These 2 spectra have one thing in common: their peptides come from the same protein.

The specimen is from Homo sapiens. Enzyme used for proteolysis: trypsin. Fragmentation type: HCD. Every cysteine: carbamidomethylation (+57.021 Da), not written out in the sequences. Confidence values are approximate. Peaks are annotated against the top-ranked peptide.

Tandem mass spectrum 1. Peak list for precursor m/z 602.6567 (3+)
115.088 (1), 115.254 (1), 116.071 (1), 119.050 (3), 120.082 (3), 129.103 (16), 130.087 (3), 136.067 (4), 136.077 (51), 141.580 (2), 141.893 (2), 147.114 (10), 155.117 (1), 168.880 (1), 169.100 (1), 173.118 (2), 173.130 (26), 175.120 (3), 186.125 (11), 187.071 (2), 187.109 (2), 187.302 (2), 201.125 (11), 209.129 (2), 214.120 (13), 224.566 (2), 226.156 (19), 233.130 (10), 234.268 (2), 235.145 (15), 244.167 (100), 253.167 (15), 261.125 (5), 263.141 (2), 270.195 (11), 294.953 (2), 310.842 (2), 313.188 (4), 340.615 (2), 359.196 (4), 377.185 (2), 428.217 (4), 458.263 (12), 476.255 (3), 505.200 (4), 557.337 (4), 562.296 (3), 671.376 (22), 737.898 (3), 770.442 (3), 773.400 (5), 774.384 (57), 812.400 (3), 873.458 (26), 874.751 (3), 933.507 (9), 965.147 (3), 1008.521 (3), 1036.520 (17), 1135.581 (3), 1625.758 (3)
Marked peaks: {"147.114": "y1 +K", "244.167": "y2 +P", "359.196": "y3 +D", "458.263": "y4 +V", "557.337": "y5 +V", "671.376": "y6 +N", "770.442": "y7 +V", "933.507": "y8 +Y", "270.195": "b2 +LR", "774.384": "b6", "873.458": "b7 +V", "1036.520": "b8 +Y", "1135.581": "b9 +V", "129.103": "y1-H2O", "130.087": "y1-NH3", "226.156": "y2-H2O", "253.167": "b2-NH3", "175.120": "b3-H2O^2+", "428.217": "b7-H2O^2+", "773.400": "b13-NH3^2+", "1008.521": "a8", "186.125": "internal VN-CO", "214.120": "internal VN", "233.130": "internal PY-CO", "235.145": "internal VY-CO", "261.125": "internal PY", "263.141": "internal VY", "313.188": "internal VNV", "377.185": "internal YVN", "476.255": "internal VYVN", "505.200": "internal PYQ(deam)D", "136.077": "Imm-Y"}
Candidates, best first:
1. LRPYQ(deam)DVYVNVVDPK: near certain

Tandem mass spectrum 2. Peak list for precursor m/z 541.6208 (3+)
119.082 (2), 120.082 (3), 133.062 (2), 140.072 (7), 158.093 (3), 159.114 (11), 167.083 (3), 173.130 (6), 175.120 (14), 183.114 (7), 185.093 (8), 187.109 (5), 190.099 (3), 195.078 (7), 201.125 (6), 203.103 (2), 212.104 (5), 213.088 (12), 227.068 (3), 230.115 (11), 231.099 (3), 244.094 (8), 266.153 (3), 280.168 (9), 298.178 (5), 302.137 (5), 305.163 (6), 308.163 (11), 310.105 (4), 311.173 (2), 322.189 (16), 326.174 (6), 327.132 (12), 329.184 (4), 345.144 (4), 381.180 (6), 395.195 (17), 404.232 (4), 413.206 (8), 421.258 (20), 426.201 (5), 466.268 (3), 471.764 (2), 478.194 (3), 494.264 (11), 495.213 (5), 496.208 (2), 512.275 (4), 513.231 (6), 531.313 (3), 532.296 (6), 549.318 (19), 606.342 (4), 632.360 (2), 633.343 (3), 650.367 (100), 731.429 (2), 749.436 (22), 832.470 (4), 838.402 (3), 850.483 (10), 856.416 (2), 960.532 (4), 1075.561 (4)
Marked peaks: {"175.120": "y1 +R", "322.189": "y2 +F", "421.258": "y3 +V", "549.318": "y4 +Q", "650.367": "y5 +T", "749.436": "y6 +V", "850.483": "y7 +T", "231.099": "b2 +ET", "158.093": "y1-NH3", "305.163": "y2-NH3", "404.232": "y3-NH3", "532.296": "y4-NH3", "632.360": "y5-H2O", "633.343": "y5-NH3", "731.429": "y6-H2O", "832.470": "y7-H2O", "960.532": "y8-H2O", "1075.561": "y9-H2O", "213.088": "b2-H2O", "326.174": "b3-H2O", "413.206": "b4-H2O", "512.275": "b5-H2O", "856.416": "b8-H2O", "203.103": "a2", "159.114": "internal SV-CO", "173.130": "internal IS-CO", "183.114": "internal IS-H2O", "187.109": "internal SV", "201.125": "internal IS", "212.104": "internal QT-H2O", "230.115": "internal QT", "244.094": "internal DQ", "302.137": "internal SVD", "311.173": "internal QTV-H2O", "327.132": "internal DQT-H2O", "329.184": "internal QTV", "345.144": "internal DQT", "120.082": "Imm-F"}
Candidates, best first:
1. ETISVDQTVTQVFR: near certain

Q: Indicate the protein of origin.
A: GATOR1 complex protein DEPDC5 (DEPDC5, O75140).